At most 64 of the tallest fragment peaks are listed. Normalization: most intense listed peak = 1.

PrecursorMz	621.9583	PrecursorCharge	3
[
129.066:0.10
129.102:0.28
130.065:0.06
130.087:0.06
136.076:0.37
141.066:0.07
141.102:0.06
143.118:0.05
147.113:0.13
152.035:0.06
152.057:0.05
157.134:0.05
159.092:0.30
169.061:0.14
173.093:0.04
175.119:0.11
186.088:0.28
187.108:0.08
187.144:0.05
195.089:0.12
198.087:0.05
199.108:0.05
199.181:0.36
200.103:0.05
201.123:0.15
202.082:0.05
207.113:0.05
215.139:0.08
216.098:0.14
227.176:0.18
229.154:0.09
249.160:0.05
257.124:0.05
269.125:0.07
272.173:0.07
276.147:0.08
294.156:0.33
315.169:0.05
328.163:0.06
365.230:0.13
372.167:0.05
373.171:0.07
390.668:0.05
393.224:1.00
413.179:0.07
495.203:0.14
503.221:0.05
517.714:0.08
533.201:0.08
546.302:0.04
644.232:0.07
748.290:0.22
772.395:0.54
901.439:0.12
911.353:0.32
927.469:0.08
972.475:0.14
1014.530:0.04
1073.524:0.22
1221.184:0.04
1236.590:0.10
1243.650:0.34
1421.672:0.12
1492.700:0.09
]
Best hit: GQWAGGAYTAEPEENKR - 99%
Molecular formula: C80H118N24O28
Calculated monoisotopic mass: 1862.8547 Da
Precursor mass error: -0.9 ppm
Backbone bonds with an ion: 10 of 16
Protein: Pancreas/duodenum homeobox protein 1 (Pdx1, P52946)
Residues: 133-149
Residues the ladder does not order: G1-Q2, G5-A7, P12-E13, E14-K16
Fragment annotation:
imm(Y) 136.076
imm(W) 159.092
b2-17 169.061
y1 175.119
b2 186.088
int(AGGA) 257.124
b3 372.167
y4 546.302
y6 772.395
y7 901.439
y8 972.475
y9 1073.524
y10 1236.590
y13 1421.672
y14 1492.700

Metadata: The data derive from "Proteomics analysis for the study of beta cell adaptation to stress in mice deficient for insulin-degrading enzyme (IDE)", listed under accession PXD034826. The sample is from Mus musculus. Sample conditions: strain: NOD; material: pancreatic islets. The peptides come from proteins digested with trypsin. The mass spectrometer was timsTOF. Where isotope peaks gave a fragment's charge, it was converted to its singly charged m/z.